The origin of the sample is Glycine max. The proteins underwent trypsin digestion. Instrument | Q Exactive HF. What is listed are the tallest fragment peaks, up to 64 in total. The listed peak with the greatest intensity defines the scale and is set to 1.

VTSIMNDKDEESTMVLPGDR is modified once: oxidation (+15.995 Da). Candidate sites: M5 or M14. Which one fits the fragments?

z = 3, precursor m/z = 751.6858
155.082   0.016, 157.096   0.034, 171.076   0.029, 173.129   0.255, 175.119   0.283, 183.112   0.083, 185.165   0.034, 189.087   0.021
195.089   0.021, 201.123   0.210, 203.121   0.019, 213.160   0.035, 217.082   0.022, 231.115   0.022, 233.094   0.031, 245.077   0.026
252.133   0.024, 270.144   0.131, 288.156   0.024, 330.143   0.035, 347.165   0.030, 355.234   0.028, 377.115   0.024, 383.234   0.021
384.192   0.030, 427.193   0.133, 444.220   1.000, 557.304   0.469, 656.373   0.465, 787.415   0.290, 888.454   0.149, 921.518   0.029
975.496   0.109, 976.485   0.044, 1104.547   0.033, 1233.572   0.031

The modification sits at M5, so the peptide is VTSIM[Oxidation]NDKDEESTMVLPGDR. ion(s): y7 at 787.415, y8 at 888.454 and y9 at 975.496 | fits: M5 | does not fit: M14.

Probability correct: 0.99
Interpreted peaks: PG internal = 155.082; TS-H2O internal = 171.076; a2 = 173.129; y1 = 175.119; b2-H2O = 183.112; VL-CO internal = 185.165; TS internal = 189.087; b2 = 201.123; MV-CO internal = 203.121; VL internal = 213.160; ES internal = 217.082; MV internal = 231.115; TM internal = 233.094; DE internal = 245.077; b3-H2O = 270.144; b3 = 288.156; y3-NH3 = 330.143; y3 = 347.165; M[Oxidation]ND internal = 377.115; b4-H2O = 383.234; y4-NH3 = 427.193; y4 = 444.220; y5 = 557.304; y6 = 656.373; y7 = 787.415; y8 = 888.454; y9 = 975.496; y10 = 1104.547; y11 = 1233.572